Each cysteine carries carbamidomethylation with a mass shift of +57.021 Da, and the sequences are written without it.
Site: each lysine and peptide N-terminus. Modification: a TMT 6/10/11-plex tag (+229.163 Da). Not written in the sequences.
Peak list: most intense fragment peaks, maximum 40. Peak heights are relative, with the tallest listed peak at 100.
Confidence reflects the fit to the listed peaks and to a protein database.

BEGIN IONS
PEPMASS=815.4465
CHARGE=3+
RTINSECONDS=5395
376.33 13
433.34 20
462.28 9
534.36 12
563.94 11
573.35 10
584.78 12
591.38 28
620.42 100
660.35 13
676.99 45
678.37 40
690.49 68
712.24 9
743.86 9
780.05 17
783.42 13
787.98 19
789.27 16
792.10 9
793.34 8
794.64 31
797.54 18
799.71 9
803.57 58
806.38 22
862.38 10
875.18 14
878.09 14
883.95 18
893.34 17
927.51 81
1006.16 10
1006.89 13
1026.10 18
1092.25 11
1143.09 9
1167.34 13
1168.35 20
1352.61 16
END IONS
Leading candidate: M[Oxidation]LAEPPQNLIAQSQSGTGK
Match probability: 0.98
Lower-ranked matches: nothing close
Mods: oxidation on M1
Molecular formula: C99[13C]8H180N26[15N]2O34S
Calculated monoisotopic mass: 2443.3147 Da
Mass error: +1.2 ppm
Matched intensity: 65%
Bond coverage: 12 of 18
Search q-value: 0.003
Measured neutral mass: 2443.318 Da
Stretches of unproven order: M1-E4, P5-N8
Fragment annotation: 620.42: b9(2+); 927.51: b15(2+); 690.49: b4; 676.99: b10(2+); 678.37: y5; 591.38: y4; 806.38: y6; 433.34: y2; 883.95: b14(2+); 893.34: y7; 1352.61: b10; 875.18: b14-H2O(2+); 878.09: y15(2+); 660.35: y5-H2O or y11(2+); 376.33: y1; 1006.89: b17(2+); 534.36: y3; 563.94: b8(2+); 573.35: y4-H2O; 712.24: b11(2+); 462.28: a2

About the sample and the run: The material is from Homo sapiens. Recorded for this sample: run type: fraction series; material: hiPSC-derived pancreatic endocrine cells and adult pancreatic islets (mixed in TMT pool); extract: basic pH reversed-phase peptide fraction. Peptides were produced with trypsin as the protease. How were the spectra acquired? On Orbitrap Fusion, using CID. Expect fragment mass errors of up to 0.5 m/z.